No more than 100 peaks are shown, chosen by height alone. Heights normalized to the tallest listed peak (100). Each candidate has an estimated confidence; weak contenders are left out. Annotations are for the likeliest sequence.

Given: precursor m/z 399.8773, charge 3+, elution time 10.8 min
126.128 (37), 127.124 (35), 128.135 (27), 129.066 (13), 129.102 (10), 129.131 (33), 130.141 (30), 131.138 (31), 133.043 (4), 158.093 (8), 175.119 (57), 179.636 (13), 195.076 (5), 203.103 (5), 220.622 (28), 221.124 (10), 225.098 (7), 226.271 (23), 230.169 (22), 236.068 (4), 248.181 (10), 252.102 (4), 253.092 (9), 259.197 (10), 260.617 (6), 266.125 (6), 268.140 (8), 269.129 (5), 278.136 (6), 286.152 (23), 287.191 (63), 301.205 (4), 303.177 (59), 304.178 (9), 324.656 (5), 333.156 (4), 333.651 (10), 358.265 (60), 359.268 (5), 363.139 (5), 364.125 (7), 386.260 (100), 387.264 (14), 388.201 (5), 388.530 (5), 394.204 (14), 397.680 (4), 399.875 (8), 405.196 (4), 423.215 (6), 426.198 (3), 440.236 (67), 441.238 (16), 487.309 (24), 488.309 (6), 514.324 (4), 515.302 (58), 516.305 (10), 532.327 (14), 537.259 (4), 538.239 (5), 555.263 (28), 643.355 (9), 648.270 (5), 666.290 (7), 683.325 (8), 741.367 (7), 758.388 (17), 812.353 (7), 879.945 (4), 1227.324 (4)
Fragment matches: 175.119 y1, 303.177 y2, 440.236 y3, 220.622 y3^2, 555.263 y4, 278.136 y4^2, 683.325 y5, 287.191 b1, 386.260 b2, 515.302 b3, 643.355 b4, 758.388 b5, 158.093 y1-17, 286.152 y2-17, 538.239 y4-17, 666.290 y5-17, 333.651 y5-17^2, 397.680 y6-18^2, 741.367 b5-17, 259.197 a1, 358.265 a2, 487.309 a3, 394.204 prec-17^3, 399.875 prec^3, 225.098 int(N[Deamidated]H-28), 253.092 int(N[Deamidated]H), 266.125 int(HQ), 230.169 tag ion, 126.128 reporter, 127.124 reporter, 128.135 reporter, 129.131 reporter, 130.141 reporter, 131.138 reporter, 221.124 y3^2 13C, 304.178 y2 13C, 359.268 a2 13C, 387.264 b2 13C, 441.238 y3 13C, 488.309 a3 13C, 516.305 b3 13C
Sequence: [TMT6plex]-GVEQN[Deamidated]HQR
Match probability: 0.99
PTMs: a TMT 6/10/11-plex tag on the N-terminus and deamidation on N5 | Theoretical neutral mass: 1196.6101 Da | Mass error: -0.0 ppm | Taxon: Homo sapiens | Neutral mass: 1196.610 Da

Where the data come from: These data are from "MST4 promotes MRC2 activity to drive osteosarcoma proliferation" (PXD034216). The sample originates from Homo sapiens. Experimental condition: strain: SaOS-2; material: osteosarcoma cells; tmt mix: MST4 overexpression and empty vector control, three replicates each. Protease for the digest: trypsin. The mass spectrometer used was Orbitrap Fusion, with HCD as the fragmentation method.